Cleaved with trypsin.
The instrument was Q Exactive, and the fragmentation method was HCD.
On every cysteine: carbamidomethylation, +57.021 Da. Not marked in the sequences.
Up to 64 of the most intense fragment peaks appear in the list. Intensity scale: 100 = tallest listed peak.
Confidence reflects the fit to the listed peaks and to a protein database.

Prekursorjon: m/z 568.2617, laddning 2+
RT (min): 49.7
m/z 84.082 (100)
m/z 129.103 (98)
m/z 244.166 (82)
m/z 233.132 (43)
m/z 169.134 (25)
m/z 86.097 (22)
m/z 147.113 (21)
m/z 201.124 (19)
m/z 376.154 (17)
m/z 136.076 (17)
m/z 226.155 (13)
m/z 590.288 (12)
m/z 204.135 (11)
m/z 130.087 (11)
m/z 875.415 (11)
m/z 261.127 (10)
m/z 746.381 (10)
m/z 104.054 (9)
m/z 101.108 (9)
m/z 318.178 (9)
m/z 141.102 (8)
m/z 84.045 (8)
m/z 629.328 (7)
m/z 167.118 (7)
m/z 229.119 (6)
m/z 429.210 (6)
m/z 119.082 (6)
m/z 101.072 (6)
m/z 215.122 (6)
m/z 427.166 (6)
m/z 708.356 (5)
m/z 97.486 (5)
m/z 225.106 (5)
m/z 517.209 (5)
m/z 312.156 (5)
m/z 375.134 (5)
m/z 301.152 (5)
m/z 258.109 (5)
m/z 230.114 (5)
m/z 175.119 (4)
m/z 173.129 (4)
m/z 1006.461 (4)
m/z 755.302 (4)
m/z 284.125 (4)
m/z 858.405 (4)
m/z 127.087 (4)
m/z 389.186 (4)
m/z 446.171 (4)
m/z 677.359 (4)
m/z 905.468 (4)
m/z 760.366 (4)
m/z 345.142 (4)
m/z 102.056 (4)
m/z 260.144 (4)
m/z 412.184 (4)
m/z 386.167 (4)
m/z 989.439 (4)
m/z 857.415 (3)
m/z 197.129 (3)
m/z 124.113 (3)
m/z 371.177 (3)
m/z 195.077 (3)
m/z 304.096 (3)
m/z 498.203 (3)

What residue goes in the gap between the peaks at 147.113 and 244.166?
A difference of 97.053 is observed; it matches proline (P), residue mass 97.053.

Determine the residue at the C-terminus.
Lysine, K.

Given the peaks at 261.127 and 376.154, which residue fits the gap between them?
The gap is 115.027, which matches aspartate (D), residue mass 115.027.

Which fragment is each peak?
y1 +K	147.11
y2 +P	244.17
y7	629.33
y8 +M	760.37
b2 +M[+15.9949]I	261.13
b3 +D	376.15
y1-H2O	129.10
y1-NH3	130.09
y2-H2O	226.16
b2-CH4SO	197.13
b3-CH4SO	312.16
a2	233.13
int. AAD	258.11
int. ADP	284.13
int. DMG	304.10
int. DMGA	375.13
imm(K-NH3)	84.08
imm(L/I)	86.10
imm(K)	101.11
imm(M)	104.05

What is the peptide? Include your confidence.
M[+15.9949]IDMGAAADPK
Conf.: 99%

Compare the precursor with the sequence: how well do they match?
The deviation from the calculated m/z of 568.2597 is +3.4 ppm.

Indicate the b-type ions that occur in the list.
b2 and b3.

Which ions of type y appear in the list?
y1, y2, y7 and y8.